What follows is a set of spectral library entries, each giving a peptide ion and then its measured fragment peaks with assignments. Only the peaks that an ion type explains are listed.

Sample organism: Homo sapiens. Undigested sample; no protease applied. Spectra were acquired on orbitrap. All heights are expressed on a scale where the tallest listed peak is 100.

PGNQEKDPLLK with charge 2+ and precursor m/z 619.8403
127.087;10 (a2+),
129.102;72 (y1-H2O+),
130.086;33 (y1-NH3+),
147.113;61 (y1+),
155.081;31 (b2+),
183.149;32 (int(PL-CO)),
211.144;46 (int(PL)),
213.087;5 (int(DP)),
242.186;9 (y2-H2O+),
243.109;8 (int(NQ)),
258.109;5 (int(QE)),
260.197;59 (y2+),
269.125;27 (b3+),
324.228;15 (int(PLL)),
326.171;9 (int(DPL)),
372.152;4 (int(NQE)),
373.281;10 (y3+),
380.157;5 (b4-NH3+),
385.177;9 (b7++),
397.183;23 (b4+),
425.191;6 (b8-NH3++),
429.173;7 (int(GNQE)),
454.265;5 (int(KDPL)),
470.334;100 (y4+),
509.199;12 (b5-NH3+),
526.226;26 (b5+),
567.351;5 (y5-H2O+),
585.361;11 (y5+),
637.293;5 (b6-NH3+),
654.321;21 (b6+),
713.454;9 (y6+),
751.336;43 (b7-H2O+),
752.325;24 (b7-NH3+),
769.348;54 (b7+),
842.496;17 (y7+),
866.402;28 (b8+),
951.491;31 (a9+),
952.545;5 (y8-H2O+),
979.483;28 (b9+),
1064.573;4 (a10+),
1092.573;15 (b10+),
1141.621;13 (y10+),
1238.671;18 (prec+)
Reliability: 99%

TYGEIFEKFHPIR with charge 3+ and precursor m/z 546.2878
110.071;100 (imm(H)),
120.081;74 (imm(F)),
136.076;70 (imm(Y)),
175.119;17 (y1+),
237.124;74 (a2+),
300.156;6 (int(GEI)),
322.140;5 (b3+),
368.229;8 (y3-NH3+),
385.256;28 (y3+),
522.315;19 (y4+),
669.383;29 (y5+),
797.479;23 (y6+),
926.520;22 (y7+),
1073.590;26 (y8+)
Reliability: 98%